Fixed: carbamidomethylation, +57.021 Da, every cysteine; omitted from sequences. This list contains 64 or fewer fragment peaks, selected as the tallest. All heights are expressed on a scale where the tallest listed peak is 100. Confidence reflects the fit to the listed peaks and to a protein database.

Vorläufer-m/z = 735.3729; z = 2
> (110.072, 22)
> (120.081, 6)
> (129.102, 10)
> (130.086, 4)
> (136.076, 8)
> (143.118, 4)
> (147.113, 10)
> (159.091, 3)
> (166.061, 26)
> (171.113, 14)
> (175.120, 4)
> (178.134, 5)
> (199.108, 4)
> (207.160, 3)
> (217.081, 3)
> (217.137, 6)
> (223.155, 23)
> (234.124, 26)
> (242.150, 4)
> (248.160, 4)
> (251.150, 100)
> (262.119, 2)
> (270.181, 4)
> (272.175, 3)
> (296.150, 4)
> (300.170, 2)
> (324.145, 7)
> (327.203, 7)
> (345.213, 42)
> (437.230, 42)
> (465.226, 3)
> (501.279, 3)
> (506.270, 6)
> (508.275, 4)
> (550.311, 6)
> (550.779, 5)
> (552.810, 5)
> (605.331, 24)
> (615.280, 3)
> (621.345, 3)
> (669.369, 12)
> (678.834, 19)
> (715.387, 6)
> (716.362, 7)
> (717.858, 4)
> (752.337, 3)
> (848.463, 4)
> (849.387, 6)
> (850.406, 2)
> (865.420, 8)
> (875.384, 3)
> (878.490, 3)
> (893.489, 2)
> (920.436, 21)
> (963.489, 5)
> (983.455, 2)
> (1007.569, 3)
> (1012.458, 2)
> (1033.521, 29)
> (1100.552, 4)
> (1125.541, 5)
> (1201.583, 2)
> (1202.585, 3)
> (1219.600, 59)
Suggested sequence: LHWLADEPYPTK
Probability: 99%
Runners-up: none
Modifications: none
Monoisotopic mass: 1468.7351 Da
Precursor mass error: -2.6 ppm
Matched intensity: 74%
Bonds covered: 10 of 11
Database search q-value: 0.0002
Precursor neutral mass: 1468.731 Da
Identified fragments: {"110.072": "H immonium", "129.102": "y1-H2O", "130.086": "y1-NH3", "136.076": "Y immonium", "147.113": "y1", "159.091": "W immonium", "171.113": "int(PT-CO)", "199.108": "int(PT)", "223.155": "a2", "248.160": "y2", "251.150": "b2", "272.175": "int(WL-CO)", "296.150": "int(HW-CO)", "300.170": "int(WL)", "324.145": "int(HW)", "327.203": "y3-H2O", "345.213": "y3", "437.230": "b3", "508.275": "y4", "550.311": "b4", "605.331": "y5", "621.345": "b5", "678.834": "y11^2+", "716.362": "y6-H2O", "865.420": "b7", "920.436": "y8", "1033.521": "y9", "1125.541": "b9", "1201.583": "y10-H2O", "1202.585": "y10-H2O isotope", "1219.600": "y10"}

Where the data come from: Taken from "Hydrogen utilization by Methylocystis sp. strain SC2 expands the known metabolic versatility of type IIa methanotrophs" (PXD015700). The sample is from Methylocystis hydrogenophila. Conditions of this sample: strain: SC2; material: cells. Enzyme: trypsin. Which instrument? Q Exactive.